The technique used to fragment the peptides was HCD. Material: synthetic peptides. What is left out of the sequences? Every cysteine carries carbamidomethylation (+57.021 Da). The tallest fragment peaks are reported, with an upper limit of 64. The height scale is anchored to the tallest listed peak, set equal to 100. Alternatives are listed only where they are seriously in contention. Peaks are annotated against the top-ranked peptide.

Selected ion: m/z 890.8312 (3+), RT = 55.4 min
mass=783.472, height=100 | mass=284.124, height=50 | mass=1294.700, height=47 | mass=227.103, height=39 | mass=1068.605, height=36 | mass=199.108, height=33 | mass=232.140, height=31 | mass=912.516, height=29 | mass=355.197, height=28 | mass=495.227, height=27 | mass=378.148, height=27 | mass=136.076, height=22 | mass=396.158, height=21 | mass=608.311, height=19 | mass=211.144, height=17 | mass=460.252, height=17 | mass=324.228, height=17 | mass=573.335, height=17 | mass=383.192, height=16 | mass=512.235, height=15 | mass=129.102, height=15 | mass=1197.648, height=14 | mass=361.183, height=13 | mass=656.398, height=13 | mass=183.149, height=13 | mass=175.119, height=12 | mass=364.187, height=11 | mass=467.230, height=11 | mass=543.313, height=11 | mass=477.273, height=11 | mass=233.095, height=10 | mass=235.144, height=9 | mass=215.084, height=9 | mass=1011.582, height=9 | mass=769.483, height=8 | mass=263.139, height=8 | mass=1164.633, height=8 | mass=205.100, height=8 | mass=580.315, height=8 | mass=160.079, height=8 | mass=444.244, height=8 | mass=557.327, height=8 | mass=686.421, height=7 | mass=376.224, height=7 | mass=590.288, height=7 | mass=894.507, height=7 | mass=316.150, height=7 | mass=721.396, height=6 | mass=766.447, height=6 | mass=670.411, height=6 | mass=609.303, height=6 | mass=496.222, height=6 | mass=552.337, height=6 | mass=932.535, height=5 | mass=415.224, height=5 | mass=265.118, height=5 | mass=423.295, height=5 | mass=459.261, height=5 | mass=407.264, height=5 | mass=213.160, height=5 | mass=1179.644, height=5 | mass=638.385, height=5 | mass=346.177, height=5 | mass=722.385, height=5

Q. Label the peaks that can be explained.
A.
mz,ion
175.12,y1
232.14,y2
361.18,y3
460.25,y4
573.34,y5
686.42,y6
783.47,y7
912.52,y8
1011.58,y9
1068.61,y10
1197.65,y11
1294.70,y12
233.10,b2
396.16,b3
495.23,b4
608.31,b5
721.40,b6
1164.63,b10
766.45,y7-NH3
894.51,y8-H2O
1179.64,y11-H2O
215.08,b2-H2O
378.15,b3-H2O
932.54,b8-H2O
205.10,a2
467.23,a4
580.32,a5
183.15,internal LP-CO
199.11,internal PE-CO
211.14,internal LP
213.16,internal VL
227.10,internal PE
235.14,internal YV-CO
263.14,internal YV
265.12,internal TY
284.12,internal PEG
316.15,internal TVD
324.23,internal PLL
346.18,internal TYV-H2O
364.19,internal TYV
376.22,internal YVL
383.19,internal PEGV
423.30,internal PLLV
444.24,internal KTVD
477.27,internal TYVL
512.24,internal PEGVE
552.34,internal PLLVE
136.08,imm Y

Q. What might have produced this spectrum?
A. {"MTYVLIKTVDVLPEGVEPLLVEGR": "high, 99%"}